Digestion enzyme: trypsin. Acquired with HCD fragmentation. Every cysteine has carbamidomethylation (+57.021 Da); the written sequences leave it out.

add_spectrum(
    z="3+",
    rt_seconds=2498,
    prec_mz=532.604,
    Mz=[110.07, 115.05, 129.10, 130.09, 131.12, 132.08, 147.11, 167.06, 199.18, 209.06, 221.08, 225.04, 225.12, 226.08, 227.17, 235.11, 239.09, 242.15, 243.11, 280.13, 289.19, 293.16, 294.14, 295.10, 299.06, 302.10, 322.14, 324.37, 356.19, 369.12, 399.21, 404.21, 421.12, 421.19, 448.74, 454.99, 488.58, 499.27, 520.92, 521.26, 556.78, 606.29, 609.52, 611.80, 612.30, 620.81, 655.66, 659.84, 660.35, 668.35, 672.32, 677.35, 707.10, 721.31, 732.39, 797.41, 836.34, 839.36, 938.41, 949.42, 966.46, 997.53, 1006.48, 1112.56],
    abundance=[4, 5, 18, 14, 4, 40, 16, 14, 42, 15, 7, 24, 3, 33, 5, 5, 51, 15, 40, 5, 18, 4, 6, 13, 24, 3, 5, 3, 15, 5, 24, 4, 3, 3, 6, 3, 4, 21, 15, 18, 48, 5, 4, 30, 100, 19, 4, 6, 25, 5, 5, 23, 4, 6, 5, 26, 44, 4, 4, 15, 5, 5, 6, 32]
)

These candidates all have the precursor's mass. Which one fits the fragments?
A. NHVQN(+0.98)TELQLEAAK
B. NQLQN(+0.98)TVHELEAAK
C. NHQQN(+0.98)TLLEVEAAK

NQLQN(+0.98)TVHELEAAK, listed as B.

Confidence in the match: 99%
Peak identities: 612.30: y11-17(2+), 556.78: y10(2+), 243.11: b2, 226.08: b2-17, 1112.56: y10, 611.80: y11-18(2+), 797.41: y7, 660.35: y6, 399.21: y7(2+), 677.35: y12(2+), 499.27: y9(2+), 620.81: y11(2+), 129.10: y1-18, 289.19: y3, 147.11: y1, 356.19: b3, 242.15: int QL, 130.09: y1-17, 448.74: y8(2+), 668.35: y12-18(2+), 997.53: y9, 110.07: imm H